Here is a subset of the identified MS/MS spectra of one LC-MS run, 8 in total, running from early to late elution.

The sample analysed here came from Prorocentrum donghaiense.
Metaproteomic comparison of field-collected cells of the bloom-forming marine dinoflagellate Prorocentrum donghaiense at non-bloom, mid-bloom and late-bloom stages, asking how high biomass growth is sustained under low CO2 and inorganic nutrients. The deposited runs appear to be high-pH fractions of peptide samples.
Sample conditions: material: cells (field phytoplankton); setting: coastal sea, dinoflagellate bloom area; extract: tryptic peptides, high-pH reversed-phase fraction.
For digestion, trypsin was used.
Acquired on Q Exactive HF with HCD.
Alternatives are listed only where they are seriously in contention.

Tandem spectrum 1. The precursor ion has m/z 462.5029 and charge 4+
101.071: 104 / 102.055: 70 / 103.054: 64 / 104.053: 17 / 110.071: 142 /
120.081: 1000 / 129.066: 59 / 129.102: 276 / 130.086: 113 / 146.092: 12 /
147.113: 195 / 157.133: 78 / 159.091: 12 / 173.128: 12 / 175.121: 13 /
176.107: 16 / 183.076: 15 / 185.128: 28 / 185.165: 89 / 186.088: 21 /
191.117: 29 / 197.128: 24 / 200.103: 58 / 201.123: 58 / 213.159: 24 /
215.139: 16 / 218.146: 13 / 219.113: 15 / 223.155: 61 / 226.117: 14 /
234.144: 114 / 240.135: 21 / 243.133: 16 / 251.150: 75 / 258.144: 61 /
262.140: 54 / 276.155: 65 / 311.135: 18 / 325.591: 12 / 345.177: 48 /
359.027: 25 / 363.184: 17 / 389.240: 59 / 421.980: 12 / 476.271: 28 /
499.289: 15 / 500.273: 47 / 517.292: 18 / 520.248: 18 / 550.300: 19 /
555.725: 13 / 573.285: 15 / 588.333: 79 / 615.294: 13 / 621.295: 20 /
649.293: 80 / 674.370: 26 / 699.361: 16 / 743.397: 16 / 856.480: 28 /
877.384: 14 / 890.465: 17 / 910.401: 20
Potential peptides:
- KLKEDEIFAGQAQIEK | strong, 90%
Identified fragments: immonium Q 101.07 | immonium E 102.06 | immonium F 120.08 | AG internal 129.07 | y1-H2O 129.10 | y1-NH3 130.09 | y1 147.11 | GQ internal 186.09 | FA-CO internal 191.12 | QA internal 200.10 | EI-CO internal 215.14 | FA internal 219.11 | EI internal 243.13 | y2-H2O 258.14 | y2 276.16 | y3 389.24 | y4-H2O 499.29 | y4-NH3 500.27 | y4 517.29 | y5 588.33 | y6-NH3 699.36 | b6 743.40 | b7 856.48

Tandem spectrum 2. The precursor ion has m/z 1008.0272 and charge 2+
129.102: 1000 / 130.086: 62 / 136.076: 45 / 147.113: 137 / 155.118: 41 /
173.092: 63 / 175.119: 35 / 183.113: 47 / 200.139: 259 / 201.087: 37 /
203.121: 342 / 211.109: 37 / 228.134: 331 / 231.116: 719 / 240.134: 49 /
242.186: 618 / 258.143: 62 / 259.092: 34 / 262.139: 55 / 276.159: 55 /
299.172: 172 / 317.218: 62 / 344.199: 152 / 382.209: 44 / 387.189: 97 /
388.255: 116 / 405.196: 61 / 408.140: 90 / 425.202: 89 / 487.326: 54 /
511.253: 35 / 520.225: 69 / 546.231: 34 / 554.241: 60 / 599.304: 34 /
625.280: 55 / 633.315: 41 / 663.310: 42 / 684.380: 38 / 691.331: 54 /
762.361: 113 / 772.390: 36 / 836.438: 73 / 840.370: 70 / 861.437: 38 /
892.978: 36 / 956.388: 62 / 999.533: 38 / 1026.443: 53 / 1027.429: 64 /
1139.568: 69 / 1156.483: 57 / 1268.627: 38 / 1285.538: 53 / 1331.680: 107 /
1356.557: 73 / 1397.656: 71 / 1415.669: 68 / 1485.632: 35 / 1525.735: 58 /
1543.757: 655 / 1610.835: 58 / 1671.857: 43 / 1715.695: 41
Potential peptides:
- MVLKPDNTVRVEIDEEK | very strong, 99%
Identified fragments: y1-H2O 129.10 | y1-NH3 130.09 | y1 147.11 | a2 203.12 | b2 231.12 | LK internal 242.19 | y2-H2O 258.14 | EE internal 259.09 | y2 276.16 | b3 344.20 | y3-H2O 387.19 | y3 405.20 | y4 520.23 | y5 633.32 | b6 684.38 | y6 762.36 | y13^2 772.39 | y14^2 836.44 | y7 861.44 | y15^2 892.98 | prec-NH3^2 999.53 | y11 1331.68 | y13-H2O 1525.74 | y13 1543.76 | b14 1610.84 | y14 1671.86

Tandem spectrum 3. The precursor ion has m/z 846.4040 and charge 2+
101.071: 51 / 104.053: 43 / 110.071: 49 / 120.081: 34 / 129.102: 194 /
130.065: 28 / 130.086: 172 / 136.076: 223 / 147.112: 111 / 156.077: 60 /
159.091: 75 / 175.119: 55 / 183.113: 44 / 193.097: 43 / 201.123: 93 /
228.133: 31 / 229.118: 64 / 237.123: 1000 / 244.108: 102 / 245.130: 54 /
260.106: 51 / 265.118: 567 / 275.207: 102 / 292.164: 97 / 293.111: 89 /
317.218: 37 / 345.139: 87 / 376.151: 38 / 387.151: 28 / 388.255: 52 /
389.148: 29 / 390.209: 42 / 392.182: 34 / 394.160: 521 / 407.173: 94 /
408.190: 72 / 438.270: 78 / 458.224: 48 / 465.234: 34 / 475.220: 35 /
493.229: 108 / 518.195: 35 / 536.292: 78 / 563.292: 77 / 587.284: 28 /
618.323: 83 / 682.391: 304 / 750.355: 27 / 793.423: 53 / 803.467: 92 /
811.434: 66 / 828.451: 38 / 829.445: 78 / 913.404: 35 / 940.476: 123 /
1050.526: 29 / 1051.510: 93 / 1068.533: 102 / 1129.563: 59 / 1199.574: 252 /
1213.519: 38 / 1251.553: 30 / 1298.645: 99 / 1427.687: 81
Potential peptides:
- TYEVMQEEPFYKK | very strong, 99%
Source protein: sulfate adenylyltransferase (PCOR1329_LOCUS52649, A0ABN9UZV7)
Identified fragments: immonium Q 101.07 | immonium M 104.05 | immonium F 120.08 | y1-H2O 129.10 | y1-NH3 130.09 | immonium Y 136.08 | y1 147.11 | EV-CO internal 201.12 | EV internal 229.12 | a2 237.12 | PF internal 245.13 | MQ internal 260.11 | b2 265.12 | y2 275.21 | YK internal 292.16 | YE internal 293.11 | b3-H2O 376.15 | QEE internal 387.15 | MQE internal 389.15 | YEV internal 392.18 | b3 394.16 | PFY internal 408.19 | y3 438.27 | a4 465.23 | b4-H2O 475.22 | b4 493.23 | y5 682.39 | y6-H2O 793.42 | y6 811.43 | y7 940.48 | y8-H2O 1050.53 | y8-NH3 1051.51 | y8 1068.53 | y9 1199.57 | y10 1298.65 | y11 1427.69

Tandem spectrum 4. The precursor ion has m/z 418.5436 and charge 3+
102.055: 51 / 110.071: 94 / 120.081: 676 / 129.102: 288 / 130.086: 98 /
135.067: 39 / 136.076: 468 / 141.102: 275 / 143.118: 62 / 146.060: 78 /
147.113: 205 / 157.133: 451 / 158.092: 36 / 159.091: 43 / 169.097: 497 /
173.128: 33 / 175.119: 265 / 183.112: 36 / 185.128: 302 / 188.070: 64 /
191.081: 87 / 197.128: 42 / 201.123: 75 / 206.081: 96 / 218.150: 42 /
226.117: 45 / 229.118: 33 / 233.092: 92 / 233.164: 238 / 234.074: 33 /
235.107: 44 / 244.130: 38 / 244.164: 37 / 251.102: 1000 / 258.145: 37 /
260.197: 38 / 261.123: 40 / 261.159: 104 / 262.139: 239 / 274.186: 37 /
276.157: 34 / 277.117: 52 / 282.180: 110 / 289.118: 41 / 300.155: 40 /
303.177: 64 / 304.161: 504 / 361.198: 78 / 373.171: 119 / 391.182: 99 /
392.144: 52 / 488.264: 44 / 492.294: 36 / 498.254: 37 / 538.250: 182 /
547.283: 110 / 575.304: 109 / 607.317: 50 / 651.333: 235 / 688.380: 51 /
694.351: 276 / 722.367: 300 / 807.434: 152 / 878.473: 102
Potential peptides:
- DYPAIFKDER | very strong, 99%
Source protein: methionine synthase (PCOR1329_LOCUS39887, A0ABN9TKH3)
Identified fragments: immonium E 102.06 | immonium F 120.08 | immonium Y 136.08 | y1-NH3 158.09 | y1 175.12 | a2 251.10 | PAI internal 282.18 | y2 304.16 | KDE internal 373.17 | y8^2 488.26 | y4 547.28 | y5 694.35 | y6 807.43 | y7 878.47

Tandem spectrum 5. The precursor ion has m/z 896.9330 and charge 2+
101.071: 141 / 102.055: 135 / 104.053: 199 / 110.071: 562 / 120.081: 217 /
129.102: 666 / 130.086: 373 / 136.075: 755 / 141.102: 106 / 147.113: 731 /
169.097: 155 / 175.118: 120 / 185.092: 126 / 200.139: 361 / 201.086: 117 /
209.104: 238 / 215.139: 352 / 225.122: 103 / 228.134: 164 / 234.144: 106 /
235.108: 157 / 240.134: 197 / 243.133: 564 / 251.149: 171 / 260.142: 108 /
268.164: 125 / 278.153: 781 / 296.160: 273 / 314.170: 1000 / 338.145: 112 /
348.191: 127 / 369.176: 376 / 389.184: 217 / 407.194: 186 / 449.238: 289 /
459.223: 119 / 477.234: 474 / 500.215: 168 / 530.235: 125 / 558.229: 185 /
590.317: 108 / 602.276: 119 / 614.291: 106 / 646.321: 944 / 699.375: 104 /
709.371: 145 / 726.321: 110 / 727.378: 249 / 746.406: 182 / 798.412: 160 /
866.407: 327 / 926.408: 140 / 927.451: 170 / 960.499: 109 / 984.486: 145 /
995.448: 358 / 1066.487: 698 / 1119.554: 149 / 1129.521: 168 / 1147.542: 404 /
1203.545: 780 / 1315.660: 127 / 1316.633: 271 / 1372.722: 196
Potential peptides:
- ELAYIHAEGYPAAEMK | very strong, 99%
Source protein: SIS domain-containing protein (PCOR1329_LOCUS11589, A0ABN9QJB6)
Identified fragments: a1 102.06 | immonium M 104.05 | immonium H 110.07 | y1-H2O 129.10 | y1-NH3 130.09 | immonium Y 136.08 | PA-CO internal 141.10 | y1 147.11 | PA internal 169.10 | AE internal 201.09 | HA internal 209.10 | a2 215.14 | b2-H2O 225.12 | AY internal 235.11 | PAA internal 240.13 | b2 243.13 | IH internal 251.15 | y2-H2O 260.14 | y2 278.15 | b3-H2O 296.16 | b3 314.17 | HAE internal 338.15 | LAY internal 348.19 | PAAE internal 369.18 | y3-H2O 389.18 | y3 407.19 | a4 449.24 | b4-H2O 459.22 | b4 477.23 | PAAEM internal 500.22 | b5 590.32 | y11^2 602.28 | y6 646.32 | b6-H2O 709.37 | b6 727.38 | b7 798.41 | y8 866.41 | b8 927.45 | b9 984.49 | y9 995.45 | y10 1066.49 | b10-H2O 1129.52 | b10 1147.54 | y11 1203.55 | y12 1316.63

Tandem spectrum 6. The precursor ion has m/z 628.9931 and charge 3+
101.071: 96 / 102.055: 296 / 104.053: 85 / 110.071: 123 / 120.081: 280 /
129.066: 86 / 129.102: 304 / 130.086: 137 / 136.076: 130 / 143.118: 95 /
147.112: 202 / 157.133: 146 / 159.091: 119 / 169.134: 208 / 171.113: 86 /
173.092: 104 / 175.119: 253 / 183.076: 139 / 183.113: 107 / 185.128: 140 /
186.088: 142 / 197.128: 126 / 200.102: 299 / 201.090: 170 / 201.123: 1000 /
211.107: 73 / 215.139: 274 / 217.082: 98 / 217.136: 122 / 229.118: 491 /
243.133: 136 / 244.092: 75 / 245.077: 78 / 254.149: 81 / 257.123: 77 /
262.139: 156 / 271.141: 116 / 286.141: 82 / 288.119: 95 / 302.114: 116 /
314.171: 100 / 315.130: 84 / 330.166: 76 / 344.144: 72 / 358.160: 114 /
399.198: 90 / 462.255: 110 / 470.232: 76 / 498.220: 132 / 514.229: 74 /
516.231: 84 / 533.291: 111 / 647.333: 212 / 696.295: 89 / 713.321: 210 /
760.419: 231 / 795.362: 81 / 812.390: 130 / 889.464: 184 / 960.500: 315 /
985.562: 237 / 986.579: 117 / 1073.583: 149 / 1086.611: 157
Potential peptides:
- AQAQANEVIAEINASIDK | very strong, 99%
Identified fragments: immonium Q 101.07 | immonium E 102.06 | y1-H2O 129.10 | y1-NH3 130.09 | y1 147.11 | b2-NH3 183.08 | b2 200.10 | y2 262.14 | b3 271.14 | IAE internal 314.17 | ANE internal 315.13 | b4 399.20 | y4 462.26 | b5 470.23 | y5 533.29 | y6 647.33 | b7-NH3 696.30 | b7 713.32 | y7 760.42 | b8-NH3 795.36 | b8 812.39 | y8 889.46 | y9 960.50 | y10 1073.58

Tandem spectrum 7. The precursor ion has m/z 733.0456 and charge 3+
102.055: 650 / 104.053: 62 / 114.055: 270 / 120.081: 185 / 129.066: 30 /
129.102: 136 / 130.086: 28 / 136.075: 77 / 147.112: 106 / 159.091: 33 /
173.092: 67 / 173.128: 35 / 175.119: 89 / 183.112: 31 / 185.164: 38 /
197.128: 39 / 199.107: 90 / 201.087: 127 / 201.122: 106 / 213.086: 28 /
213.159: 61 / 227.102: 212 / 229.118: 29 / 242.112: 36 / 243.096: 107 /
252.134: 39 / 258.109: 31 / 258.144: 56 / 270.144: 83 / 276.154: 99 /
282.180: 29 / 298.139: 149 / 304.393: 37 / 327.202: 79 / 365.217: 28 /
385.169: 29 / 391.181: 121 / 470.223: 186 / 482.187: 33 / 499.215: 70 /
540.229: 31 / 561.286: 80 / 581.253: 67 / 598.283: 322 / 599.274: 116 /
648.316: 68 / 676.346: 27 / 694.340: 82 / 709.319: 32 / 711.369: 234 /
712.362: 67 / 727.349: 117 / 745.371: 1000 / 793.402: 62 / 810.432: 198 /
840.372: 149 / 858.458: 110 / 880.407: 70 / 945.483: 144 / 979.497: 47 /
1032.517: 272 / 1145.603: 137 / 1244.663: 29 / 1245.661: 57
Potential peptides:
- [+42.0106]-AEPEASNVLVISSLPSGIDEK | very strong, 99%
Source protein: RRM domain-containing protein (PCOR1329_LOCUS14452, A0ABN9QT83)
Identified fragments: immonium E 102.06 | b1 114.06 | y1-H2O 129.10 | y1-NH3 130.09 | y1 147.11 | EA-CO internal 173.09 | IS-CO internal 173.13 | IS-H2O internal 183.11 | VL-CO internal 185.16 | EP-CO internal 199.11 | EA internal 201.09 | IS internal 201.12 | VL internal 213.16 | EP internal 227.10 | ID internal 229.12 | PSG internal 242.11 | b2 243.10 | y2-H2O 258.14 | y2 276.15 | PEA internal 298.14 | NVL internal 327.20 | PEAS internal 385.17 | y3 391.18 | PSGID internal 470.22 | PEASN internal 499.22 | b5 540.23 | y5 561.29 | PEASNV internal 598.28 | y6 648.32 | y7 745.37 | b8 840.37 | y8 858.46 | y9 945.48 | y10 1032.52 | y11 1145.60 | y12 1244.66

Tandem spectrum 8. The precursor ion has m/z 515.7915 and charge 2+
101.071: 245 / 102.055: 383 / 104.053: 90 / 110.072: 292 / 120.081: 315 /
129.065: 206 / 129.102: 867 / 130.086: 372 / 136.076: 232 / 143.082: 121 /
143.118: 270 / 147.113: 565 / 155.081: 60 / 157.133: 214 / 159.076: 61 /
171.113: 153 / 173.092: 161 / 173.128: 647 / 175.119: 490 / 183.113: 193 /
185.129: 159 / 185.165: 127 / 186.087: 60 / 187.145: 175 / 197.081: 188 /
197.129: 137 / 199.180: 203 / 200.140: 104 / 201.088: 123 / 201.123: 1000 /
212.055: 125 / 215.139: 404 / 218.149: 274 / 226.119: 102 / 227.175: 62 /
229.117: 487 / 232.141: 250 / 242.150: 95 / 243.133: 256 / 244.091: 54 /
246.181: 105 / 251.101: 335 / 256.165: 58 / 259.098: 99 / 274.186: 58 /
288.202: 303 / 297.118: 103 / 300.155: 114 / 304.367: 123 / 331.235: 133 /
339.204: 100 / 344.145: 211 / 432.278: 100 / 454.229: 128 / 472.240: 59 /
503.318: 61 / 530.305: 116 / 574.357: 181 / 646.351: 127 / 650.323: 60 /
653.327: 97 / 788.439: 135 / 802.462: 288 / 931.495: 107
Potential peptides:
- VEDLAATIAK | very strong, 99%
Identified fragments: immonium E 102.06 | y1-H2O 129.10 | y1-NH3 130.09 | y1 147.11 | y2-H2O 200.14 | a2 201.12 | y2 218.15 | b2 229.12 | LAA internal 256.17 | DLA internal 300.16 | y3 331.24 | b3 344.15 | y4 432.28 | y5 503.32 | y6 574.36 | y8 802.46 | y9 931.50